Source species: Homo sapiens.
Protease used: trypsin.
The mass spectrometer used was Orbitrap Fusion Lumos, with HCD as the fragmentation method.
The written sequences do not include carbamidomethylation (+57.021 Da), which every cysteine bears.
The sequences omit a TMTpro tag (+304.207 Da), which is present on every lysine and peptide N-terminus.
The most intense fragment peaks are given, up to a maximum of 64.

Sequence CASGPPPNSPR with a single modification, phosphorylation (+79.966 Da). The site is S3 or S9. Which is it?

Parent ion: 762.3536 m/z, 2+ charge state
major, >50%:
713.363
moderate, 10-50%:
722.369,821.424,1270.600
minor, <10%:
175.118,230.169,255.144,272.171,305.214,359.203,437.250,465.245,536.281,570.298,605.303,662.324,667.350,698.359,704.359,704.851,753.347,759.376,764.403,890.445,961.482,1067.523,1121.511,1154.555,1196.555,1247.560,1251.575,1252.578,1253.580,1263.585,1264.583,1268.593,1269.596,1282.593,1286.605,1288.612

The modification resides on S3; written in full, CAS(+79.97)GPPPNSPR. The modification must be on S3, not on S9, to fit y3 at 359.203, y7 at 764.403 and y8 at 821.424.

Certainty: firm, 99%
Peak annotations: 175.118: y1 | 255.144: y2-NH3 | 272.171: y2 | 305.214: cleaved tag | 359.203: y3 | 437.250: a1 | 465.245: b1 | 536.281: b2 | 570.298: y5 | 605.303: b3-H3PO4 | 662.324: b4-H3PO4 | 667.350: y6 | 713.363: precursor-H3PO4²⁺ | 753.347: precursor-H2O²⁺ | 759.376: b5-H3PO4 | 764.403: y7 | 821.424: y8 | 890.445: y9-H3PO4 | 961.482: y10-H3PO4 | 1067.523: b8-H3PO4 | 1154.555: b9-H3PO4